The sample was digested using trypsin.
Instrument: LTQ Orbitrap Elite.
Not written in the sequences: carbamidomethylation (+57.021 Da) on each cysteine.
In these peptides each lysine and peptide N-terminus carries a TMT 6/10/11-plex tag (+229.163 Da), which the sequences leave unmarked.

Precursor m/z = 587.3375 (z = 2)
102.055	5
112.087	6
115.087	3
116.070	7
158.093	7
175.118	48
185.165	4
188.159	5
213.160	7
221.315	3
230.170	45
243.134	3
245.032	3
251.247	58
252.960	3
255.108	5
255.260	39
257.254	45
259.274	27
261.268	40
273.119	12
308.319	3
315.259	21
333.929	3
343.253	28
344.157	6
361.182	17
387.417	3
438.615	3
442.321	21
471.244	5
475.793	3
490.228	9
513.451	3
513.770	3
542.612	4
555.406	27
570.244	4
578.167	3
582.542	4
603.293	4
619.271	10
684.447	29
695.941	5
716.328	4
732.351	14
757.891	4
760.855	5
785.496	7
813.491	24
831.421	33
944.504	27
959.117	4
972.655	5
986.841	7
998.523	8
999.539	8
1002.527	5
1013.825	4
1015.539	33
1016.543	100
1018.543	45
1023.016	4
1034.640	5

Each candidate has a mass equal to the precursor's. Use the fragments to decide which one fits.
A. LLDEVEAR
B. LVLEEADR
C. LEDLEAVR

LVLEEADR, labeled B.

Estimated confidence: 0.99
Assigned peaks:
| m/z | ion |
|---|---|
| 102.055 | imm E |
| 112.087 | imm R-NH3 |
| 158.093 | y1-NH3+ |
| 175.118 | y1+ |
| 230.170 | cleaved tag |
| 273.119 | y2-NH3+ |
| 315.259 | a1+ |
| 343.253 | b1+ |
| 344.157 | y3-NH3+ |
| 361.182 | y3+ |
| 442.321 | b2+ |
| 471.244 | int VLEE |
| 490.228 | y4+ |
| 555.406 | b3+ |
| 619.271 | y5+ |
| 684.447 | b4+ |
| 732.351 | y6+ |
| 785.496 | a5+ |
| 813.491 | b5+ |
| 831.421 | y7+ |